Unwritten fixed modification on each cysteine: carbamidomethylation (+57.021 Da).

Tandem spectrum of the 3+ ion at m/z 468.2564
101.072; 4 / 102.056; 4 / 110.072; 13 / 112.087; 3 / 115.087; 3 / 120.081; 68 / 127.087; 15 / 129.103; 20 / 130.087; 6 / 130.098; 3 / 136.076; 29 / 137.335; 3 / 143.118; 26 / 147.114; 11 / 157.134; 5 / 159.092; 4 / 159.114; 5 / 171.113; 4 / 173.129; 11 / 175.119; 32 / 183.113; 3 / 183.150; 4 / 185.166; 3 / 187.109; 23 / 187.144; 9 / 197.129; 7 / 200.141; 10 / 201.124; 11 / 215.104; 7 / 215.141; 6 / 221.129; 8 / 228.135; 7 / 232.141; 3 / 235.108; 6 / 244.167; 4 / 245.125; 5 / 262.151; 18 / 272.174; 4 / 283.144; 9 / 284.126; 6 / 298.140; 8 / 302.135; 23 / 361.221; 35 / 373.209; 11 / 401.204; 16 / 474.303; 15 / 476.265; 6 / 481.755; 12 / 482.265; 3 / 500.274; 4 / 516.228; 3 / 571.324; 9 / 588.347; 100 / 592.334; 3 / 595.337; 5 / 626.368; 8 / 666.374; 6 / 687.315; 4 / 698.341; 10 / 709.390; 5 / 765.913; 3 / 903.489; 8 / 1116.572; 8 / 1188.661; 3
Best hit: VSDVVDTVNLVSR
Match confidence: firm, 99%
Alternative assignments: nothing close
Monoisotopic mass: 1401.7464 Da
Precursor error: +0.7 ppm
Intensity explained: 51%
Cleavages seen: 9 of 12
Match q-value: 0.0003
From protein: Gfo/Idh/MocA family oxidoreductase (HWQ14_13500, A0A7H8UFD8)
Location: 225-237
Species: Enterobacter cloacae
Residues whose order the peaks leave open: V1-S2, D6-V8
Fragment annotation:
112.087	R-NH3 immonium
159.114	a2
173.129	int. TV-CO
175.119	y1
183.113	int. TV-H2O
187.109	b2
200.141	int. NL-CO
201.124	int. TV
215.104	int. DV
228.135	int. NL
245.125	y2-NH3
262.151	y2
284.126	b3-H2O
302.135	b3
361.221	y3
373.209	a4
401.204	b4
474.303	y4
482.265	b5-H2O
500.274	b5
571.324	y5-NH3
588.347	y5
698.341	b7-H2O
903.489	y8

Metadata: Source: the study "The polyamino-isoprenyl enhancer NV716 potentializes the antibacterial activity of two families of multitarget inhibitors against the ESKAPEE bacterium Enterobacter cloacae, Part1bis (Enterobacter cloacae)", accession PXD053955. Organism of origin: Enterobacter cloacae. Sample conditions: strain: ATCC 23355; material: cell lysate; extract: streptavidin enrichment of click-labelled proteins. Peptides were generated by digestion with trypsin. Spectra were acquired on Q Exactive Plus. Peaks come from MaxQuant's processed lists, in which most multiply charged fragments are given as 1+.